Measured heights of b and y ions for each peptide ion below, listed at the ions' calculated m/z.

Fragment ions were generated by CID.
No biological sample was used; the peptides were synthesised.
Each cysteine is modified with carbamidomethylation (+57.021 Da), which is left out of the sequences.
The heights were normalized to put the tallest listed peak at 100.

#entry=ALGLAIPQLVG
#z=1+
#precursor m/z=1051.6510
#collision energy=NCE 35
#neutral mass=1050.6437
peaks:
976.62:100 b10;513.30:67 y5;877.55:39 b9;764.47:12 b8
539.36:9 b6;626.39:5 y6;867.53:4 y9;426.27:3 b5
697.42:1 y7
//

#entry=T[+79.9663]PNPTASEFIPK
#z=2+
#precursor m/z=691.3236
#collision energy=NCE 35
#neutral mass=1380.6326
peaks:
989.53:100 y9;552.29:45 y10²⁺;495.27:40 y9²⁺;244.17:38 y2
633.36:21 y5;1138.48:20 b10;720.39:17 y6;600.82:16 y11²⁺
791.43:11 y7;504.32:10 y4;279.07:9 b2;357.25:6 y3
1103.57:6 y10;393.12:4 b3;662.25:4 b6;892.48:4 y8
591.22:3 b5;1025.40:3 b9;878.33:2 b8;1200.63:2 y11
446.74:1 y8²⁺
//

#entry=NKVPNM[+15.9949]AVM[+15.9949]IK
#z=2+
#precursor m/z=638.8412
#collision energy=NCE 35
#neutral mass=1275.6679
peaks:
935.47:100 y8;342.21:31 b3;581.82:12 y10²⁺;517.77:9 y9²⁺
468.24:5 y8²⁺;407.23:3 y3;1130.57:3 b10;553.31:2 b5
565.79:2 b10²⁺;870.45:2 b8;1034.54:2 y9;506.30:1 y4
577.34:1 y5;724.37:1 y6;771.38:1 b7;1017.49:1 b9
//

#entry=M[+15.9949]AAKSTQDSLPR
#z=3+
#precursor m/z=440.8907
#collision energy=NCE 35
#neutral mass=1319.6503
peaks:
587.31:100 y5;551.80:81 y10²⁺;472.29:46 y4;272.17:38 y2
219.08:35 b2;425.19:35 b8²⁺;385.26:23 y3;516.28:23 y9²⁺
367.68:15 b7²⁺;358.19:12 y6²⁺;418.21:12 b4;468.71:12 b9²⁺
175.12:8 y1;294.16:8 y5²⁺;525.25:8 b10²⁺;606.29:8 b6
290.12:4 b3;303.65:4 b6²⁺;408.71:4 y7²⁺
//

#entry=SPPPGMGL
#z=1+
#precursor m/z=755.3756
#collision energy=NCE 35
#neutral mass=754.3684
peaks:
571.29:100 y6;567.26:7 b6;474.24:3 y5;624.28:3 b7
668.34:3 y7
//